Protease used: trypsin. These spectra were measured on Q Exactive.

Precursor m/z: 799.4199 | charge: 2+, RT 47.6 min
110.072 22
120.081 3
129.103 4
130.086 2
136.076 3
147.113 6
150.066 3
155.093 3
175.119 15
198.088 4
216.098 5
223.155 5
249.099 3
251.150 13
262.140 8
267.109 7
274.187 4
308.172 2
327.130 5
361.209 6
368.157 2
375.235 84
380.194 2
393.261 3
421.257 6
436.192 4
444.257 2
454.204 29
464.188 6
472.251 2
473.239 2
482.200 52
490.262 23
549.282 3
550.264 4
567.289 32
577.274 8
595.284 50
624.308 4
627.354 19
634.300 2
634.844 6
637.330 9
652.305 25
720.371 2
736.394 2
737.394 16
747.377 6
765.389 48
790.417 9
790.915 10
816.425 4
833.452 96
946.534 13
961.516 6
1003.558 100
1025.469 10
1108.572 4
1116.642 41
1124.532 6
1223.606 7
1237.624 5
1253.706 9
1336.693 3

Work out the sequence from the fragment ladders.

The precursor ion at m/z 799.4199 carries charge 2+, so its neutral mass is 1596.825 Da.

y-ion ladder, read starting at the C-terminus, from H2O plus a proton (19.018):
y1 175.119: +156.101 = R
y2 274.187: +99.068 = V
y3 375.235: +101.048 = T
y4 490.262: +115.027 = tentatively D
y5 637.330: +147.068 = F
y6 736.394: +99.064 = V
y7 833.452: +97.058 = P
y8 946.534: +113.082 = L/I
y9 1003.558: +57.024 = G
y10 1116.642: +113.084 = L/I
y11 1253.706: +137.064 = H
Spacing between the final y ion and MH+: 344.13 = residues left unassigned

The b ions, taken from the N-terminus, build up from a proton (1.007):
b 216.098: +215.091 = possibly N + T, or Q + S
b 482.200: +266.102 = possibly E + H
b 595.284: +113.084 = L/I
b 652.305: +57.021 = G
b 765.389: +113.084 = L/I
b 961.516: +196.127 = possibly P + V
b 1108.572: +147.056 = F
b 1223.606: +115.034 = tentatively D
Whole peptide (MH+, less water) minus the last b ion: 356.22 = residues left unassigned

b 216.098 plus y 1253.706 differs from the neutral mass plus two protons by 129.04 = E

Putting the steps together: {215.091}EHLGLPVF{115.034}TVR. This is not a full sequence. Leu and Ile weigh the same, so both are written L.

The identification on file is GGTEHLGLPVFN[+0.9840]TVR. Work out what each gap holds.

Gap 215.091 -> GGT (215.091)
Gap 115.034 -> N[+0.9840] (115.027)
Its calculated mass is 1596.826 Da, and the precursor gives 1596.825.

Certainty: 99%
Labelled peaks: 1003.558 -> y9, 833.452 -> y7, 375.235 -> y3, 482.200 -> b5, 595.284 -> b6, 765.389 -> b8, 1116.642 -> y10, 567.289 -> a6, 454.204 -> a5, 652.305 -> b7, 490.262 -> y4, 110.072 -> H immonium, 627.354 -> y11 2+, 737.394 -> a8, 175.119 -> y1, 251.150 -> internal HL, 946.534 -> y8, 790.915 -> precursor-NH3 2+, 790.417 -> precursor-H2O 2+, 637.330 -> y5, 1253.706 -> y11, 577.274 -> b6-H2O, 1223.606 -> b12, 267.109 -> internal EH, 421.257 -> internal HLGL, 464.188 -> b5-H2O, 747.377 -> b8-H2O, 961.516 -> b10, 223.155 -> internal HL-CO, 327.130 -> b4-H2O, 216.098 -> b3, 198.088 -> b3-H2O, 1108.572 -> b11, 624.308 -> a7, 274.187 -> y2, 816.425 -> y7-NH3, 120.081 -> F immonium, 249.099 -> internal EH-H2O, 472.251 -> y4-H2O, 380.194 -> internal EHL, 308.172 -> internal HLG, 368.157 -> internal TEH, 736.394 -> y6, 634.300 -> b7-H2O, 473.239 -> y4-NH3